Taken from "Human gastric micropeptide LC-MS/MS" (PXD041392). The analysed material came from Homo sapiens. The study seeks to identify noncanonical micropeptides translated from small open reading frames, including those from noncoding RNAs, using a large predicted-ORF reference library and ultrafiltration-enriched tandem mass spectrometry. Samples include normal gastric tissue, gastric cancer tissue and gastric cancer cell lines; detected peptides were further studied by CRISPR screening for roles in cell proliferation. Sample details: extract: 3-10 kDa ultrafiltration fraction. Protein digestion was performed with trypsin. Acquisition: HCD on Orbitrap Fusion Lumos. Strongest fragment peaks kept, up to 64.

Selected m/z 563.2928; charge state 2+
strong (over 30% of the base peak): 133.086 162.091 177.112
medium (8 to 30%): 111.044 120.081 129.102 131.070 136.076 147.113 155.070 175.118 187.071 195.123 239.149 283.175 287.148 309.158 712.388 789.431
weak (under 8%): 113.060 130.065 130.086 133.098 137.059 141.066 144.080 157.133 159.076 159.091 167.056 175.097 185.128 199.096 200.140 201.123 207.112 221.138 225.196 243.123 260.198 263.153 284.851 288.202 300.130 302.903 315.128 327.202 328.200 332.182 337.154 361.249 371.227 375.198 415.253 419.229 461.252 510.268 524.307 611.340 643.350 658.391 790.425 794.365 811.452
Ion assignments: y1-18 129.102 | y1-17 130.086 | imm. Y 136.076 | y1 147.113 | a2 159.076 | b2 187.071 | b3 315.128 | y3 361.249 | y8-18^2 461.252 | y4 524.307 | y5 611.340 | y6 712.388 | y7 811.452
ID: GEQVTSYLTK (90%)
Mods: none; Molecular formula: C49H80N12O18; Error: -0.3 ppm; Share of listed intensity explained: 16%; Protein's organism: Homo sapiens